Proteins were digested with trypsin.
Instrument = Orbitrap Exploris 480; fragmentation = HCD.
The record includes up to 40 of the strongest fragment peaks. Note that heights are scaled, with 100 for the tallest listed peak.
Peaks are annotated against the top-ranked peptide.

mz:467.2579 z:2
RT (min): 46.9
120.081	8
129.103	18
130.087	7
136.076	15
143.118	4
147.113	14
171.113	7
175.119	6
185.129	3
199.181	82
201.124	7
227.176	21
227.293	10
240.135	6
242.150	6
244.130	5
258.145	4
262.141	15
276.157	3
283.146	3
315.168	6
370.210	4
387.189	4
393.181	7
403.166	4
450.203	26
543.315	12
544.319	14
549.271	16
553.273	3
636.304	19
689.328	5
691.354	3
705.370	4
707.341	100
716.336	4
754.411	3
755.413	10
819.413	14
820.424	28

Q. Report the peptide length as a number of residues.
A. Its length is 9 residues.

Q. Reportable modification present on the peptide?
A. Modifications to report: none.

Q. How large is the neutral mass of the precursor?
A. Neutral mass = 2 × (m/z − 1.00728) = 932.501 Da.

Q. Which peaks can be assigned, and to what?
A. 147.113 = y1 +K; 262.141 = y2 +D; 393.181 = y3 +M; 450.203 = y4 +G; 549.271 = y5 +V; 636.304 = y6 +S; 707.341 = y7 +A; 820.424 = y8 +I; 227.176 = b2 +II; 129.103 = y1-H2O; 130.087 = y1-NH3; 244.130 = y2-H2O; 689.328 = y7-H2O; 199.181 = a2; 185.129 = internal-IA; 240.135 = internal-ASV-H2O; 258.145 = internal-ASV; 315.168 = internal-ASVG; 403.166 = internal-VGMD

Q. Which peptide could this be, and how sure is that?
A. IIASVGMDK, secure, 99%

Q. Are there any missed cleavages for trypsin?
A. No, none.

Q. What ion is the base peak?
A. You are looking at y7 at m/z 707.341, which corresponds to the last 7 residues (ASVGMDK), charge 1+.

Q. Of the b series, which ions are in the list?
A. b2.

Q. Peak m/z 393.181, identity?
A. The identity of the m/z 393.181 peak is y3: the last 3 residues (MDK), charge 1+.